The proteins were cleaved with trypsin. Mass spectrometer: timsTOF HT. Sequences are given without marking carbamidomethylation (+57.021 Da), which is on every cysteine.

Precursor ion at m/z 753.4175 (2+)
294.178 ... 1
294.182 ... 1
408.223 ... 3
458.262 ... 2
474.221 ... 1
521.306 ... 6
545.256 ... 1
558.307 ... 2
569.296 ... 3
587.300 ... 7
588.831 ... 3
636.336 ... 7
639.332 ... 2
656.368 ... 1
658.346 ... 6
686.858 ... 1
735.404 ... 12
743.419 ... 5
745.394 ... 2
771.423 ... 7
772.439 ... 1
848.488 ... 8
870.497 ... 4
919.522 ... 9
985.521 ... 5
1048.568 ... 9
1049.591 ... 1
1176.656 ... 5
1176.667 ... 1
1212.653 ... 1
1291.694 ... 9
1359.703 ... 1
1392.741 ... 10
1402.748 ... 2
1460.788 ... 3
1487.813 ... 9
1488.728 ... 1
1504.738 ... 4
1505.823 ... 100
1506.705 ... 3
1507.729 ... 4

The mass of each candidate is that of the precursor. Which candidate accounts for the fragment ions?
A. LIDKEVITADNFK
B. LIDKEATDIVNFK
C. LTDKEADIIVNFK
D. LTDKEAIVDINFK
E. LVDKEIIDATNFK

(D)
b and y ions that find a matching peak: 5 for A, 7 for B, 14 for C, 20 for D and 5 for E.

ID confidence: 99%
Fragment ions: 294.182: y2, 408.223: y3, 521.306: y4, 636.336: y5, 735.404: y6, 848.488: y7, 919.522: y8, 1048.568: y9, 1176.667: y10, 588.831: y10 2+, 1291.694: y11, 1392.741: y12, 458.262: b4, 587.300: b5, 658.346: b6, 771.423: b7, 870.497: b8, 985.521: b9, 1212.653: b11, 1359.703: b12, 569.296: b5-H2O, 1505.823: p, 474.221: int TDKE